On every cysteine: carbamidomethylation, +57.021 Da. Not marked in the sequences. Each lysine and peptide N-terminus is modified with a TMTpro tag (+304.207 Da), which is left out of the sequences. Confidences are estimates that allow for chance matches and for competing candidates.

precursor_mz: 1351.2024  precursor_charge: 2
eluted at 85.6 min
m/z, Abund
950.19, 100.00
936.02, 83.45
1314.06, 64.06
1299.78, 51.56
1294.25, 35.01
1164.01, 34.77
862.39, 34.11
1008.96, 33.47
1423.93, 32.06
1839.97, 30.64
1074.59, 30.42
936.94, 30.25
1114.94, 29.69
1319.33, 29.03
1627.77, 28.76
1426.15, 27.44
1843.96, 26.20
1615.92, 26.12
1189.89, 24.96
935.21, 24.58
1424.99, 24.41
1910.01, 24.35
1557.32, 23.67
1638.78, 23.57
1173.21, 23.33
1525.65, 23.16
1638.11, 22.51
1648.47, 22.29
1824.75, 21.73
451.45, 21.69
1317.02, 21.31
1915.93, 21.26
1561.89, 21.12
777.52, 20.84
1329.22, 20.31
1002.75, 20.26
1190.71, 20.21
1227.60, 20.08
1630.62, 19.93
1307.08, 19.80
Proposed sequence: GGNVLITDTWISMGQEDEK
Certainty: 0.90
Mods: only the fixed ones | Monoisotopic mass: 2700.3926 Da | Precursor mass error: -0.9 ppm | Protein: Ornithine transcarbamylase, mitochondrial (Otc, P11725) | Residues: 256-274 | Organism: Mus musculus | Precursor neutral mass: 2700.390 Da | Order not shown by the fragments: G1-I6, T7-D8, T9-I11, M13-E18
Matched peaks:
- 451.45: y1 +K
- 1227.60: y8
- 1627.77: y11 +TWI
- 1843.96: y13 +TD
- 1074.59: b8
- 1561.89: b12

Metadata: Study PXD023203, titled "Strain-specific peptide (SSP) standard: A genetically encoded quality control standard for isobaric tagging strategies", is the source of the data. The specimen is from Mus musculus. Sample conditions: material: liver; mixed channels: liver from 8 mouse strains (129S1/SvImJ, A/J, C57BL/6J, CAST/EiJ, NOD/ShiLtJ, NZO/HlLtJ, PWK/PhJ, WSB/EiJ). The digest was prepared with trypsin. Note that the data were acquired on Orbitrap Eclipse with CID fragmentation. Low-resolution MS/MS; allow 0.5 m/z on fragment masses.